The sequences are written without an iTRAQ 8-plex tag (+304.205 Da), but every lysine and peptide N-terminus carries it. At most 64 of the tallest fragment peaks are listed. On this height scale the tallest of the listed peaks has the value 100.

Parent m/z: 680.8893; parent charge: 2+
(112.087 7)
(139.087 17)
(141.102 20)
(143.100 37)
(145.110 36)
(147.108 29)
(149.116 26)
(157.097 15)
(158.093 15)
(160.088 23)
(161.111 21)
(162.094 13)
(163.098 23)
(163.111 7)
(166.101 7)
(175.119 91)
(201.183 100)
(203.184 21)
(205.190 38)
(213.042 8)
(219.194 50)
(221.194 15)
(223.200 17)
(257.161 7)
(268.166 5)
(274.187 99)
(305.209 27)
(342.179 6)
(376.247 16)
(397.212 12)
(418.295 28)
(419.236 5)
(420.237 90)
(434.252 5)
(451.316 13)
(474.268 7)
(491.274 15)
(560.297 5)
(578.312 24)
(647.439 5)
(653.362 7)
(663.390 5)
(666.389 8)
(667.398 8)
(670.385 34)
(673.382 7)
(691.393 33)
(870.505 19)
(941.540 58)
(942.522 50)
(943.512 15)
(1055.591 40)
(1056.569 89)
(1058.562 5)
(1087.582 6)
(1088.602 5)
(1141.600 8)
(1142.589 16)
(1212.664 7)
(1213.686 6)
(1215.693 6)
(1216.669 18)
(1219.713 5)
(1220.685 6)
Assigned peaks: 175.119 = y1, 274.187 = y2, 474.268 = y4, 670.385 = y6, 870.505 = y8, 941.540 = y9, 420.237 = b1, 491.274 = b2, 578.312 = b3, 691.393 = b4, 1087.582 = b8, 158.093 = y1-17, 257.161 = y2-17, 653.362 = y6-17, 560.297 = b3-18, 673.382 = b4-18, 268.166 = int. PVA, 112.087 = imm. R-17
Peptide: DASLPVAEVR
Posterior probability: 0.99
Modifications: only the fixed ones | Elemental formula: C52[13C]7H101N16[15N]O19 | Theoretical neutral mass: 1359.7665 Da | Matched intensity: 36% | Cleavages seen: 7 of 9 | Observed mass: 1359.764 Da | Residues whose order the peaks leave open: P5-V6, A7-E8

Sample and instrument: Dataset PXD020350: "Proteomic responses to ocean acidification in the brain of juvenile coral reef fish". The sample originates from Acanthochromis polyacanthus. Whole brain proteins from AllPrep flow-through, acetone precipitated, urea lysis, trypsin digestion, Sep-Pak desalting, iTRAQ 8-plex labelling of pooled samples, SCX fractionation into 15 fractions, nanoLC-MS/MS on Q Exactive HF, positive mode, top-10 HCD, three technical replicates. Proteolytic enzyme: trypsin. Measured on Q Exactive HF.